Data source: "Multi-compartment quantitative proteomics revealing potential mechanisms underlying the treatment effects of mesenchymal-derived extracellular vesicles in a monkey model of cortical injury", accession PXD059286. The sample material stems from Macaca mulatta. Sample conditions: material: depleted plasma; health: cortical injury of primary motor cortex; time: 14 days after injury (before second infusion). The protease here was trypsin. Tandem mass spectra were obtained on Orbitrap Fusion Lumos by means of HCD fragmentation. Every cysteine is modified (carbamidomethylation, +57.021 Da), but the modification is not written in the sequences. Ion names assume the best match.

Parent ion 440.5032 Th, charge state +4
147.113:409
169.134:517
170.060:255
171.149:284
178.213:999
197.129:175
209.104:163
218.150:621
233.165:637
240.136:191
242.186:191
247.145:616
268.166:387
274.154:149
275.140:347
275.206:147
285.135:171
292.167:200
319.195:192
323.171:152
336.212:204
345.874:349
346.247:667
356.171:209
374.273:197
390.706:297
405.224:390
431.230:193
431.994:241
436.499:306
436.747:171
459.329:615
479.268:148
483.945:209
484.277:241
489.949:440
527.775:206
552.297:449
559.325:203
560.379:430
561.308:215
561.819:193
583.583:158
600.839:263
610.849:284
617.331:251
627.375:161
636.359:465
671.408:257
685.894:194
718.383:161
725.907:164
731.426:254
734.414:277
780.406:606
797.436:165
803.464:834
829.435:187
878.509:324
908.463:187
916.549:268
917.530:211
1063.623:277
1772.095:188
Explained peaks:
y1 147.113
y2 218.150
y3 346.247
y4 459.329
y5 560.379
y7 803.464
y8 916.549
y9 1063.623
y10++ 600.839
y11++ 636.359
y12++ 685.894
y13++ 734.414
y13+++ 489.949
b2 292.167
b5 559.325
y6-NH3 671.408
y6-NH3++ 336.212
y13-NH3++ 725.907
b2-H2O 274.154
b2-NH3 275.140
b9-NH3++ 527.775
int(PVA) 268.166
int(AHF) 356.171
int(PVAH) 405.224
int(YPVA) 431.230
int(PVAHF) 552.297
Call: KYPVAHFIDQTLKAK, secure
Theoretical neutral mass: 1757.9828 Da | Precursor mass error: +0.5 ppm | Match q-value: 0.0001 | Stretches of unproven order: K1-Y2, D9-Q10